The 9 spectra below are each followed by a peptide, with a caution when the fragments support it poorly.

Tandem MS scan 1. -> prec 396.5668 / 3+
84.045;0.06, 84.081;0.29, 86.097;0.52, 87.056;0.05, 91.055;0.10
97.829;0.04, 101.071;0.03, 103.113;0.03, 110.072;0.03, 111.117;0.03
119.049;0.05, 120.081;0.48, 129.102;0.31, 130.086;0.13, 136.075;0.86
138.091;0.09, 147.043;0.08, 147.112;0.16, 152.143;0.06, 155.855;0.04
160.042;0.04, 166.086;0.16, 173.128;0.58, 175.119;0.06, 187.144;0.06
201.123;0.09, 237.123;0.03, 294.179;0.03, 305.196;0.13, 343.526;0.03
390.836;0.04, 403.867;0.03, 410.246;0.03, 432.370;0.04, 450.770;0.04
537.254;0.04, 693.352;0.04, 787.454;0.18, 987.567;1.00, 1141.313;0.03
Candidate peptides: {"TVSIPLTESIK": 0.45}
Observed mass: 1186.679 Da
What each peak is: {"imm(E-H2O)": 84.045, "imm(K-NH3)": 84.081, "imm(L/I)": 86.097, "y1-H2O": 129.102, "y1-NH3": 130.086, "y1": 147.112, "a2": 173.128, "b2": 201.123, "y8²⁺": 450.770, "y7": 787.454, "y9": 987.567}

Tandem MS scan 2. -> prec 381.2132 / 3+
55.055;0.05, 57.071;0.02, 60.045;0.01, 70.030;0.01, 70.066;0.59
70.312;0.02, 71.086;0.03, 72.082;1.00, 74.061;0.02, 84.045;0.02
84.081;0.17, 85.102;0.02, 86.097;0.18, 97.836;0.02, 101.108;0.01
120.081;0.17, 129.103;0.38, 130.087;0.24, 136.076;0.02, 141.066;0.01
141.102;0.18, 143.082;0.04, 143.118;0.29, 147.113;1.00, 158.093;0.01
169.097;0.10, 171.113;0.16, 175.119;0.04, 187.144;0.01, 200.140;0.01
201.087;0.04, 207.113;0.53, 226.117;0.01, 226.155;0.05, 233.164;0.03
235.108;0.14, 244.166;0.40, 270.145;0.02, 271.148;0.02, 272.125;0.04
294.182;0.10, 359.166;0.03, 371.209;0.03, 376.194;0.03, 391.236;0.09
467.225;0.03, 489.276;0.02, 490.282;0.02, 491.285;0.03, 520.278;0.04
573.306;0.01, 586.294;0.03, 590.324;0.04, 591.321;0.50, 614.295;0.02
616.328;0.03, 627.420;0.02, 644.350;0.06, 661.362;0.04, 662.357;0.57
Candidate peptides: {"KSLFDAVSFK": 0.30}
Observed mass: 1140.618 Da
What each peak is: {"imm(S)": 60.045, "imm(V)": 72.082, "y1²⁺": 74.061, "imm(K-NH3)": 84.081, "imm(L/I)": 86.097, "a1": 101.108, "imm(F)": 120.081, "y1-H2O": 129.103, "y1-NH3": 130.087, "int. AV-CO": 143.118, "y1": 147.113, "int. AV": 171.113, "int. SF-CO": 207.113, "int. SF": 235.108, "y2": 294.182, "b5-H2O": 573.306, "b5": 591.321, "b6-H2O": 644.350, "b6": 662.357}

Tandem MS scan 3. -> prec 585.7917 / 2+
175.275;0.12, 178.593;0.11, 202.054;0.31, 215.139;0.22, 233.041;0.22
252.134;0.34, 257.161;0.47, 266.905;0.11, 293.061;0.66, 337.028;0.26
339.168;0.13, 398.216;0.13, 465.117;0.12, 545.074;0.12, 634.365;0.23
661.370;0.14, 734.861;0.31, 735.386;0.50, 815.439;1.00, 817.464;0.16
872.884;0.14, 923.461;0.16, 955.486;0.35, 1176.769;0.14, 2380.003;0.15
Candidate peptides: no peptide assigned
Observed mass: 1169.569 Da

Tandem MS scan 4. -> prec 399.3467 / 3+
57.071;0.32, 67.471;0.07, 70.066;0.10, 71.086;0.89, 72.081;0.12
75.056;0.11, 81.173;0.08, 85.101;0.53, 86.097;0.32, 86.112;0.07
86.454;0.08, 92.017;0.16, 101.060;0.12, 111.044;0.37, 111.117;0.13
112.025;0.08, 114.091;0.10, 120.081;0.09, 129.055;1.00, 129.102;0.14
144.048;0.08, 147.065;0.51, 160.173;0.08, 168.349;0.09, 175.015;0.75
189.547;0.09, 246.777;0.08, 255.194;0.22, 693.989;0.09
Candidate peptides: no confident match
Observed mass: 1195.018 Da

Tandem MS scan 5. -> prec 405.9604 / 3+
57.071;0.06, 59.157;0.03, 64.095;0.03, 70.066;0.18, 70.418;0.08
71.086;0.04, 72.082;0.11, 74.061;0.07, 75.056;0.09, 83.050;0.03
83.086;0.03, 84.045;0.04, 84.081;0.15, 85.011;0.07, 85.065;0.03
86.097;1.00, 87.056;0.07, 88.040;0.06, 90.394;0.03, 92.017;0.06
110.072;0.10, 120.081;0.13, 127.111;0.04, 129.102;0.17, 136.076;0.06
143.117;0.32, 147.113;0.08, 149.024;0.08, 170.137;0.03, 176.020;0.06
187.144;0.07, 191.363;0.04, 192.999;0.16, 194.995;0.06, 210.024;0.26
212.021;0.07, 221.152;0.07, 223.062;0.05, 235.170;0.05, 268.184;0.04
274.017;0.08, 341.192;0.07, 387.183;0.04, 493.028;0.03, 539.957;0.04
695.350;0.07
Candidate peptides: no confident match
Observed mass: 1214.859 Da

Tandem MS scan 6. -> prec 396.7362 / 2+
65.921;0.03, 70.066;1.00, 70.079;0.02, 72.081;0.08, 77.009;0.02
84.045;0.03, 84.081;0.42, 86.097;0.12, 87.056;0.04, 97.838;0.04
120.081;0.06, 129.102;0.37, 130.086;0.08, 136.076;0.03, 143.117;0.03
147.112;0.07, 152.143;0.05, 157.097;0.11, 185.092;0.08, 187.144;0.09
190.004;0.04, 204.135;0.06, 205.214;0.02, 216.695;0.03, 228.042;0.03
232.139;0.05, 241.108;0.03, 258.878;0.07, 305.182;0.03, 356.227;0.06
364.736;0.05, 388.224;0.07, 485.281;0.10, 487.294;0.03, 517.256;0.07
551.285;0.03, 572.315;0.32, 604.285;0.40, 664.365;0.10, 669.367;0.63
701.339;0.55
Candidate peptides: {"KLM(+15.99)VTGK": 0.85}
Cleavages seen: 5 of 6
Observed mass: 791.458 Da
Stretches of unproven order: M3-V4
What each peak is: {"imm(V)": 72.081, "imm(K-NH3)": 84.081, "imm(L/I)": 86.097, "y1-H2O": 129.102, "y1-NH3": 130.086, "y1": 147.112, "y2": 204.135, "y3": 305.182, "p-CH4SO²⁺": 364.736, "p-NH3²⁺": 388.224, "y5": 551.285, "b5-NH3": 572.315, "y6": 664.365}

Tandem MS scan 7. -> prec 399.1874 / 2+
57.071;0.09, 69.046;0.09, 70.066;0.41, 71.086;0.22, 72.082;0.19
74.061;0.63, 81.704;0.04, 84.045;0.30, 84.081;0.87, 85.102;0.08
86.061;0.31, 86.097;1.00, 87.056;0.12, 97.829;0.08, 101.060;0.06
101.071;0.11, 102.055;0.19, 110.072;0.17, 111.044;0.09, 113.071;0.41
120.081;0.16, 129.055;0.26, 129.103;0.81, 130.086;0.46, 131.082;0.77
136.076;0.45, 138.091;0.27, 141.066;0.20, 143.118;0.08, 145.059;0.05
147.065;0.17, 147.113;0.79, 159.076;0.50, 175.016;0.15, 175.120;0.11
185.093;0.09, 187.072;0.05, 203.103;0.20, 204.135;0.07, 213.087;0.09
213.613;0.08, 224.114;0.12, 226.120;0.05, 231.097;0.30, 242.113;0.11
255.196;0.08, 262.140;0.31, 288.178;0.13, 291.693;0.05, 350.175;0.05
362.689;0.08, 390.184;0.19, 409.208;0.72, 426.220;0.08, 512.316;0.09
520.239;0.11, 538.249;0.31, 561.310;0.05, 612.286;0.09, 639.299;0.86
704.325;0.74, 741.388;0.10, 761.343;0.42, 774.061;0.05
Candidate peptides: {"GTTEFDK": 0.90}
Cleavages seen: 5 of 6
Observed mass: 796.360 Da
Stretches of unproven order: G1-T2
What each peak is: {"imm(T)": 74.061, "imm(E-H2O)": 84.045, "imm(K-NH3)": 84.081, "imm(E)": 102.055, "imm(F)": 120.081, "y1-H2O": 129.103, "y1-NH3": 130.086, "a2": 131.082, "b2-H2O": 141.066, "y1": 147.113, "b2": 159.076, "b3-H2O": 242.113, "y2": 262.140, "p-H2O²⁺": 390.184, "y3": 409.208, "y4-H2O": 520.239, "y4": 538.249, "y5": 639.299}

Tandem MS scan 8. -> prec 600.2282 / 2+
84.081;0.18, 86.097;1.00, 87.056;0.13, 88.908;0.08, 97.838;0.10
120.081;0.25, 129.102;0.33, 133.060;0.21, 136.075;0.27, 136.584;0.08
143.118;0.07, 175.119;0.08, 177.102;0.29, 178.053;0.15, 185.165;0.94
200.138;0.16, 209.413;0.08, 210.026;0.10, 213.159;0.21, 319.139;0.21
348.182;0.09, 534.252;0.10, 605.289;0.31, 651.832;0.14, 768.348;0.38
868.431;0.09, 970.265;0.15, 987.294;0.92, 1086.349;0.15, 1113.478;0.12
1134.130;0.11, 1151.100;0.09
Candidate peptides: none found
Observed mass: 1198.442 Da

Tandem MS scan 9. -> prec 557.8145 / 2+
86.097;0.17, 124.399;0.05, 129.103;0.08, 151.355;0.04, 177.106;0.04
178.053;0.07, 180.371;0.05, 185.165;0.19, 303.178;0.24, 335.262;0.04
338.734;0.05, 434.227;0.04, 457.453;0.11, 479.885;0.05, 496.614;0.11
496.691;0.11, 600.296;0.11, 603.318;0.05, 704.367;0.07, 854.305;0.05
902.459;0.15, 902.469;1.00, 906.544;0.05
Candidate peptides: {"LVPTTGKDQR": 0.85}
Cleavages seen: 4 of 9
Observed mass: 1113.614 Da
Stretches of unproven order: L1-V2, P3-T4, G6-D8, Q9-R10
What each peak is: {"imm(L/I)": 86.097, "a2": 185.165, "y2": 303.178, "int. PTTGKD": 600.296, "y5": 603.318, "y6": 704.367, "y8": 902.469}

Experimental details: Species: Flavobacterium johnsoniae. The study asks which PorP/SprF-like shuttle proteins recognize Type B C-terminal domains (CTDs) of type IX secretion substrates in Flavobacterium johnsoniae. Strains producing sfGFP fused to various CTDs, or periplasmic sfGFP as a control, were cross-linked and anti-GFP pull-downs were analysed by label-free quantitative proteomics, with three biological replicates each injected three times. Enzyme used for proteolysis: trypsin. Instrument | Q Exactive Plus. These are deconvoluted peaks, so an ion of higher charge, the precursor included, can appear at its 1+ m/z.